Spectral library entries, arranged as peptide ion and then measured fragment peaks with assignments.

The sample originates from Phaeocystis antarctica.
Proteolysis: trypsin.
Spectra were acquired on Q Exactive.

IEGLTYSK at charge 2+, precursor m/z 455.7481
69.071 [34]
70.066 [163]
72.081 [235]
74.061 [13] Imm-T
84.045 [22] Imm-E-H2O
84.081 [82] Imm-K-NH3
86.097 [999] Imm-L/I
101.071 [57]
102.056 [37] Imm-E
110.072 [24]
115.087 [12]
120.081 [42]
127.087 [11]
129.066 [60]
129.102 [98] y1-H2O
130.087 [40] y1-NH3
136.076 [91] Imm-Y
143.118 [28]
147.112 [51] y1
155.082 [30]
173.128 [29]
175.119 [40]
187.071 [26] internal EG
197.128 [31]
215.139 [185] a2
216.139 [28]
234.145 [67] y2
235.145 [11]
243.134 [53] b2
254.150 [30]
265.118 [11] internal TY
272.160 [32] a3
300.156 [25] b3
383.190 [11]
397.207 [49] y3
447.222 [13]
489.226 [10]
498.255 [40] y4
597.296 [24]
668.361 [77] y6
797.400 [33] y7
Reliability: 0.99

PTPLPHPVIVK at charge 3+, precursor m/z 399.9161
84.045 [152]
84.081 [790] Imm-K-NH3
86.097 [999] Imm-L/I
87.056 [65]
88.039 [51]
92.013 [65]
101.071 [75]
102.055 [81]
110.071 [523] Imm-H
112.087 [103]
115.086 [90]
116.070 [33]
120.081 [716]
126.091 [70]
129.102 [791] y1-H2O
130.086 [505] y1-NH3
136.075 [278]
141.102 [60]
143.118 [105]
147.113 [629] y1
153.102 [60]
155.081 [35]
157.133 [58]
166.061 [153]
169.133 [122]
171.112 [868] a2
175.119 [265]
181.096 [86] b2-H2O
183.149 [575]
185.164 [83]
187.108 [132]
197.128 [239]
199.107 [292] b2
200.139 [62]
207.124 [134]
209.092 [60]
211.144 [173]
213.086 [81]
235.119 [535]
245.128 [81]
246.181 [176] y2
260.196 [67]
278.194 [89] y5++
294.181 [94]
307.194 [67]
310.212 [188] internal PVI
330.669 [42]
346.725 [79] y6++
359.264 [65] y3
386.742 [71] y7-NH3++
395.254 [115] y7++
431.238 [94] internal PHPV
445.253 [65] internal PLPH
508.280 [63]
523.333 [80]
529.790 [74]
541.252 [76]
541.344 [132]
544.328 [122]
555.385 [383] y5
626.432 [116]
643.389 [62] internal PHPVIV
654.425 [79]
789.494 [183] y7
Reliability: 0.99

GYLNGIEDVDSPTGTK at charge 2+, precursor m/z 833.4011
120.081 [74]
129.103 [258] y1-H2O
130.086 [46] y1-NH3
136.075 [576] Imm-Y
143.118 [72] internal GI-CO
147.113 [86] y1
157.133 [60]
169.096 [78]
171.112 [146] internal GI
172.071 [165] internal NG
175.118 [188]
183.112 [59]
185.128 [63]
193.097 [667] a2
199.180 [56]
201.122 [66]
212.104 [61]
221.092 [655] b2
227.101 [60]
228.134 [240] internal LN
240.133 [78]
245.077 [61] internal ED
261.159 [62]
268.131 [58]
285.155 [273] internal LNG
289.154 [185]
305.181 [86] y3
325.150 [62]
334.175 [183] b3
353.218 [222]
385.155 [51]
397.209 [51]
403.198 [55]
406.225 [44] y4
410.242 [45]
431.195 [58] b4-NH3
460.217 [86] y9++
471.261 [67]
485.267 [62] y5-H2O
488.210 [85] b5-NH3
503.281 [611] y5
505.239 [71] b5
573.309 [112]
590.313 [774] y6
596.287 [54]
687.332 [68] y7-H2O
705.341 [414] y7
706.335 [89]
804.404 [269] y8
837.351 [84]
901.411 [60]
919.430 [325] y9
1030.464 [160] y10-H2O
1048.476 [999] y10
1058.486 [70] b10-H2O
1079.494 [61]
1161.568 [221] y11
1162.556 [83]
1218.582 [454] y12
1240.497 [66]
1302.669 [61]
1315.587 [164] y13-NH3
1332.634 [308] y13
1333.615 [174]
Reliability: 0.99

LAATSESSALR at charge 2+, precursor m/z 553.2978
84.045 [154] Imm-E-H2O
84.081 [349]
86.097 [999] Imm-L/I
87.056 [25]
101.071 [136]
102.055 [79] Imm-E
104.053 [21]
110.071 [119]
112.087 [22] Imm-R-NH3
113.071 [24]
115.087 [93] internal AA-CO
116.070 [47]
120.081 [62]
127.086 [21]
129.066 [21]
129.102 [466]
130.086 [152]
132.101 [20]
136.076 [118]
141.102 [55]
143.081 [75] internal AA
145.097 [72] internal AT-CO
147.112 [173]
155.081 [21] internal AT-H2O
157.097 [23]
157.133 [272] a2
158.092 [58] y1-NH3
161.092 [20] internal TS-CO
167.082 [20]
169.097 [60]
171.112 [23]
173.091 [74] internal AT
173.128 [52]
175.119 [184] y1
183.112 [45]
185.128 [332] b2
185.164 [19]
189.087 [26] internal TS
199.071 [23]
201.124 [83]
212.103 [62]
219.133 [19]
228.134 [19]
240.133 [45]
244.129 [21] internal AAT
244.165 [27]
256.165 [65] b3
258.144 [27]
354.215 [20]
366.183 [21] y7-H2O++
385.728 [67]
446.271 [23] y4
452.228 [22] y9-H2O++
533.303 [98] y5
662.347 [67] y6
663.341 [24]
707.417 [43]
749.379 [150] y7
791.419 [21]
850.425 [98] y8
850.566 [19]
921.463 [176] y9
992.490 [59] y10
993.482 [27]
Reliability: 0.99

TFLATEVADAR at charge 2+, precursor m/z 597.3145
84.045 [138] Imm-E-H2O
84.081 [258]
86.097 [999] Imm-L/I
101.071 [152]
102.055 [145] Imm-E
104.053 [71]
110.071 [195]
112.087 [57] Imm-R-NH3
115.087 [117]
120.081 [823] Imm-F
129.066 [55]
129.102 [346]
130.086 [90]
133.043 [69]
136.075 [549]
143.081 [98]
143.118 [72] internal VA-CO
147.113 [166]
155.081 [88] internal AT-H2O
157.134 [133] internal LA-CO
158.092 [78] y1-NH3
159.076 [62] internal AD-CO
159.092 [78]
166.086 [60]
169.134 [67]
171.112 [72] internal VA
173.092 [91] internal AT
173.128 [101]
175.119 [295] y1
183.149 [64]
185.129 [98] internal LA
185.165 [62]
187.071 [47] internal AD
187.144 [99]
197.128 [76]
199.180 [55]
201.123 [185] internal EV-CO
207.112 [82]
215.139 [227]
221.128 [953] a2
226.118 [53]
229.117 [112] internal EV
233.164 [48] internal FL-CO
235.107 [109]
237.123 [49]
246.156 [469] y2
249.123 [498] b2
261.157 [50] internal FL
263.102 [71]
265.118 [60]
362.208 [74] b3
461.232 [48]
476.261 [58]
531.285 [114] y5
532.280 [87]
639.324 [49]
660.325 [79] y6
716.394 [51]
761.377 [218] y7
802.376 [58]
832.416 [270] y8
902.474 [47]
945.500 [177] y9
960.455 [65]
Reliability: 0.99